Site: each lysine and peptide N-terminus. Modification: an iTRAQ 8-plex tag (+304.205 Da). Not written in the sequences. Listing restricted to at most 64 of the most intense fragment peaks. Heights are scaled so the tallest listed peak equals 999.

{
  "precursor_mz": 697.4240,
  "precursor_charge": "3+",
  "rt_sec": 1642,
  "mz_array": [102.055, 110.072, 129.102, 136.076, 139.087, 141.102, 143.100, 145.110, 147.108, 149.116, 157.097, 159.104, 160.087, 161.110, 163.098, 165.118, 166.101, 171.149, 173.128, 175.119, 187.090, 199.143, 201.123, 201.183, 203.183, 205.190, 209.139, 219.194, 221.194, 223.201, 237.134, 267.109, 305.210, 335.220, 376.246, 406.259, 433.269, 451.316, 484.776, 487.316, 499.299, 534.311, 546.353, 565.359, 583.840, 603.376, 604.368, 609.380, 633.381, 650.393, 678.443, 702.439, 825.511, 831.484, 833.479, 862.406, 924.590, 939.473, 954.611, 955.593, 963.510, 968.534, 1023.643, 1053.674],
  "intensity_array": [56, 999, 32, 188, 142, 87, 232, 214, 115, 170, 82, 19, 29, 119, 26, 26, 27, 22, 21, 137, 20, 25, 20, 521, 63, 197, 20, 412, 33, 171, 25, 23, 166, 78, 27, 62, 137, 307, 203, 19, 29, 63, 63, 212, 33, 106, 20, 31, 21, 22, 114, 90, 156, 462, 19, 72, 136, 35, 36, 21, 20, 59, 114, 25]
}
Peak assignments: {"102.055": "immonium E", "110.072": "immonium H", "129.102": "int. GV-CO", "157.097": "int. GV", "171.149": "int. VV-CO", "199.143": "int. VV", "209.139": "int. HV-CO", "237.134": "int. HV", "267.109": "int. EH", "305.210": "intact tag", "433.269": "b_1", "451.316": "y_1", "484.776": "b_6^2+", "534.311": "b_7^2+", "546.353": "b_2", "565.359": "y_2", "583.840": "b_8^2+", "603.376": "b_3", "633.381": "b_9^2+", "678.443": "y_3", "702.439": "b_4", "825.511": "y_4", "831.484": "b_5", "924.590": "y_5", "968.534": "b_6", "1023.643": "y_6"}
Leading candidate: QIGVEHVVVFINK, probability 99%
Chemical formula: C83[13C]14H160N24[15N]2O24
Calculated mass: 2089.2509 Da
Mass error: -0.4 ppm
Matched intensity: 52%
Backbone bonds with an ion: 12 of 12
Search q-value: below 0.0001
Protein: Elongation factor Tu (A0A3Q1FWW2)
Protein positions: 165-177
Species: Acanthochromis polyacanthus

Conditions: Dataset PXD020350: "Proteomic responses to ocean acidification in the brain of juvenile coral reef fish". Sample: Acanthochromis polyacanthus. Whole brain proteins from AllPrep flow-through, acetone precipitated, urea lysis, trypsin digestion, Sep-Pak desalting, iTRAQ 8-plex labelling of pooled samples, SCX fractionation into 15 fractions, nanoLC-MS/MS on Q Exactive HF, positive mode, top-10 HCD, three technical replicates. Conditions of this sample: material: whole brain; time: juvenile, 5 weeks old; extract: protein, tryptic peptides, SCX fractionated; mixed channels: control and elevated CO2 (short-term, long-term, inter-generational) for sensitive and tolerant parental phenotypes. The peptides result from digestion with trypsin. The experiment used Q Exactive HF as its mass spectrometer.